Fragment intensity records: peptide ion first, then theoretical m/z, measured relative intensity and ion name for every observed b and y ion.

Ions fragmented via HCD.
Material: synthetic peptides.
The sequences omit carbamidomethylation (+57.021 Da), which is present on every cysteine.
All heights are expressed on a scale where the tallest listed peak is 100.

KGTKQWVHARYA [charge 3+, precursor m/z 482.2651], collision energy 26
(309.161 m/z, 28.6) y5++
(365.206 m/z, 8.4) b6++
(409.219 m/z, 7.2) y3+
(414.740 m/z, 8.5) b7++
(451.735 m/z, 10.4) y7++
(480.257 m/z, 32.9) y4+
(483.269 m/z, 9.5) b8++
(579.812 m/z, 6.0) y9++
(617.315 m/z, 83.5) y5+
(630.336 m/z, 13.2) y10++
(658.847 m/z, 100.0) y11++
(716.384 m/z, 15.2) y6+
(828.473 m/z, 5.8) b7+
(902.463 m/z, 11.9) y7+

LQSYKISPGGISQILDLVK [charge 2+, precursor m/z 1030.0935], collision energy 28
(147.113 m/z, 12.6) y1+
(242.150 m/z, 31.8) b2+
(246.181 m/z, 11.5) y2+
(329.182 m/z, 18.2) b3+
(359.265 m/z, 27.4) y3+
(492.245 m/z, 13.5) b4+
(587.376 m/z, 14.4) y5+
(620.340 m/z, 27.4) b5+
(680.367 m/z, 5.1) b13++
(700.460 m/z, 5.7) y6+
(733.424 m/z, 100.0) b6+
(736.909 m/z, 9.5) b14++
(784.475 m/z, 16.3) y15++
(793.451 m/z, 4.1) b15++
(820.456 m/z, 86.6) b7+
(850.965 m/z, 20.4) b16++
(866.006 m/z, 8.9) y16++
(907.507 m/z, 10.4) b17++
(909.522 m/z, 29.9) y17++
(915.551 m/z, 13.2) y8+
(917.509 m/z, 3.7) b8+
(957.041 m/z, 8.9) b18++
(973.552 m/z, 4.3) y18++
(974.531 m/z, 6.1) b9+
(1028.635 m/z, 2.1) y9+
(1085.656 m/z, 6.2) y10+
(1142.678 m/z, 8.6) y11+
(1144.636 m/z, 10.1) b11+
(1239.731 m/z, 95.9) y12+
(1326.763 m/z, 83.1) y13+
(1359.727 m/z, 1.7) b13+
(1439.847 m/z, 32.6) y14+
(1472.811 m/z, 3.4) b14+
(1567.942 m/z, 6.3) y15+
(1700.922 m/z, 4.5) b16+

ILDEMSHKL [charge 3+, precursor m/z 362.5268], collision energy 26
(132.102 m/z, 100.0) y1+
(260.197 m/z, 42.1) y2+
(397.256 m/z, 16.6) y3+
(430.203 m/z, 87.8) y7++
(484.288 m/z, 39.5) y4+
(486.745 m/z, 52.8) y8++
(615.328 m/z, 58.7) y5+
(744.371 m/z, 51.7) y6+
(859.398 m/z, 78.6) y7+

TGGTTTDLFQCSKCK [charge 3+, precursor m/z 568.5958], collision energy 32
(147.113 m/z, 19.7) y1+
(159.076 m/z, 98.3) b2+
(216.098 m/z, 41.5) b3+
(307.143 m/z, 48.2) y2+
(317.146 m/z, 10.9) b4+
(341.654 m/z, 3.4) y5++
(405.683 m/z, 3.6) y6++
(435.238 m/z, 10.9) y3+
(479.218 m/z, 17.7) y7++
(522.270 m/z, 32.4) y4+
(535.760 m/z, 27.8) y8++
(593.273 m/z, 32.6) y9++
(634.268 m/z, 3.8) b7+
(643.797 m/z, 67.7) y10++
(682.301 m/z, 66.2) y5+
(694.321 m/z, 100.0) y11++
(744.845 m/z, 31.2) y12++
(773.355 m/z, 88.7) y13++
(801.866 m/z, 96.1) y14++
(810.360 m/z, 55.1) y6+
(957.428 m/z, 92.0) y7+
(1070.512 m/z, 35.3) y8+
(1185.539 m/z, 32.4) y9+
(1286.587 m/z, 22.1) y10+
(1387.634 m/z, 3.5) y11+

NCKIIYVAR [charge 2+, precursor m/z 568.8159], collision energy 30
(175.119 m/z, 11.8) y1+
(246.156 m/z, 5.9) y2+
(275.081 m/z, 44.4) b2+
(345.224 m/z, 9.5) y3+
(403.176 m/z, 13.0) b3+
(431.779 m/z, 13.9) y7++
(508.288 m/z, 36.6) y4+
(511.794 m/z, 35.6) y8++
(516.260 m/z, 22.8) b4+
(621.372 m/z, 99.1) y5+
(629.344 m/z, 5.9) b5+
(734.456 m/z, 100.0) y6+
(792.407 m/z, 1.1) b6+
(862.551 m/z, 60.4) y7+
(962.513 m/z, 0.8) b8+
(1022.582 m/z, 1.6) y8+

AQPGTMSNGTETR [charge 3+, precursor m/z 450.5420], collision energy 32
(175.119 m/z, 14.6) y1+
(200.103 m/z, 100.0) b2+
(276.167 m/z, 27.1) y2+
(405.209 m/z, 42.7) y3+
(506.257 m/z, 21.9) y4+
(563.278 m/z, 48.1) y5+
(575.761 m/z, 28.7) y11++
(677.321 m/z, 25.5) y6+
(764.353 m/z, 46.8) y7+
(895.394 m/z, 16.7) y8+
(996.441 m/z, 17.9) y9+
(1053.463 m/z, 23.4) y10+

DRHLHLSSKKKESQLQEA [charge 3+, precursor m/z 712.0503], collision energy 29
(219.098 m/z, 11.2) y2+
(272.135 m/z, 9.0) b2+
(330.172 m/z, 36.4) b5++
(347.156 m/z, 27.6) y3+
(386.714 m/z, 26.7) b6++
(430.230 m/z, 12.8) b7++
(522.278 m/z, 12.9) b4+
(537.794 m/z, 25.6) b9++
(601.841 m/z, 9.8) b10++
(659.337 m/z, 27.5) b5+
(665.889 m/z, 12.3) b11++
(730.410 m/z, 27.2) b12++
(837.955 m/z, 43.0) b14++
(894.497 m/z, 100.0) b15++
(932.008 m/z, 8.5) y16++
(932.468 m/z, 13.8) y8+
(958.527 m/z, 84.7) b16++
(1060.563 m/z, 9.8) y9+

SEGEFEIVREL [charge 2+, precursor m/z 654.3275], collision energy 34
(132.102 m/z, 2.2) y1+
(217.082 m/z, 83.6) b2+
(261.145 m/z, 1.5) y2+
(274.103 m/z, 46.5) b3+
(315.203 m/z, 0.5) y5++
(403.146 m/z, 15.6) b4+
(417.246 m/z, 42.5) y3+
(453.258 m/z, 1.3) y7++
(516.314 m/z, 56.0) y4+
(550.214 m/z, 1.9) b5+
(629.398 m/z, 68.8) y5+
(679.257 m/z, 2.7) b6+
(758.441 m/z, 71.8) y6+
(905.509 m/z, 100.0) y7+
(1034.552 m/z, 14.3) y8+
(1047.510 m/z, 2.2) b9+
(1091.573 m/z, 89.8) y9+
(1176.553 m/z, 1.0) b10+
(1220.616 m/z, 1.5) y10+

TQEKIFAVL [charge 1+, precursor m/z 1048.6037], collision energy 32
(230.114 m/z, 75.3) b2+
(359.156 m/z, 68.5) b3+
(487.251 m/z, 49.6) b4+
(600.335 m/z, 100.0) b5+
(747.404 m/z, 43.8) b6+
(818.441 m/z, 40.1) b7+

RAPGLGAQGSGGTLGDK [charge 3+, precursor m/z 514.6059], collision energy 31
(147.113 m/z, 37.7) y1+
(276.666 m/z, 16.0) b6++
(312.185 m/z, 22.8) b7++
(319.161 m/z, 9.9) y3+
(382.220 m/z, 22.9) b4+
(404.725 m/z, 15.5) b9++
(432.245 m/z, 10.4) y4+
(495.304 m/z, 22.7) b5+
(505.262 m/z, 24.2) b12++
(533.293 m/z, 10.9) y5+
(552.325 m/z, 100.0) b6+
(590.314 m/z, 10.6) y6+
(623.362 m/z, 52.5) b7+
(640.839 m/z, 15.9) b15++
(647.336 m/z, 31.1) y7+
(734.368 m/z, 16.8) y8+
(791.389 m/z, 63.9) y9+
(919.448 m/z, 9.3) y10+

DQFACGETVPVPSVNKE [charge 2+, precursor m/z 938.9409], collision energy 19
(244.093 m/z, 16.0) b2+
(276.155 m/z, 3.8) y2+
(390.198 m/z, 11.8) y3+
(391.161 m/z, 14.5) b3+
(462.198 m/z, 11.1) b4+
(489.267 m/z, 4.0) y4+
(576.299 m/z, 2.6) y5+
(622.229 m/z, 7.9) b5+
(673.352 m/z, 100.0) y6+
(679.250 m/z, 1.9) b6+
(708.345 m/z, 1.6) y13++
(743.864 m/z, 1.5) y14++
(772.420 m/z, 1.4) y7+
(808.293 m/z, 9.5) b7+
(817.398 m/z, 10.3) y15++
(869.473 m/z, 87.9) y8+
(909.341 m/z, 9.1) b8+
(968.541 m/z, 9.1) y9+
(1008.409 m/z, 31.3) b9+
(1069.589 m/z, 9.8) y10+
(1105.462 m/z, 1.4) b10+
(1198.631 m/z, 3.0) y11+
(1204.530 m/z, 19.6) b11+
(1255.653 m/z, 15.2) y12+
(1301.583 m/z, 0.8) b12+
(1388.615 m/z, 1.0) b13+
(1415.683 m/z, 16.5) y13+
(1486.721 m/z, 9.3) y14+
(1487.683 m/z, 6.9) b14+
(1601.726 m/z, 0.6) b15+
(1633.789 m/z, 3.0) y15+

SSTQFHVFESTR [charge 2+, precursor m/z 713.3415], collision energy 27
(175.071 m/z, 12.6) b2+
(175.119 m/z, 13.7) y1+
(276.119 m/z, 2.9) b3+
(276.167 m/z, 6.3) y2+
(363.199 m/z, 36.5) y3+
(404.178 m/z, 23.7) b4+
(438.222 m/z, 26.0) y7++
(492.241 m/z, 24.3) y4+
(511.756 m/z, 23.0) y8++
(551.246 m/z, 19.5) b5+
(575.786 m/z, 24.6) y9++
(626.309 m/z, 83.7) y10++
(639.310 m/z, 100.0) y5+
(669.826 m/z, 23.4) y11++
(688.305 m/z, 44.5) b6+
(738.378 m/z, 76.6) y6+
(787.373 m/z, 36.6) b7+
(875.437 m/z, 96.7) y7+
(934.442 m/z, 8.0) b8+
(1022.505 m/z, 52.0) y8+
(1063.484 m/z, 10.5) b9+
(1150.564 m/z, 11.7) y9+
(1251.612 m/z, 4.4) y10+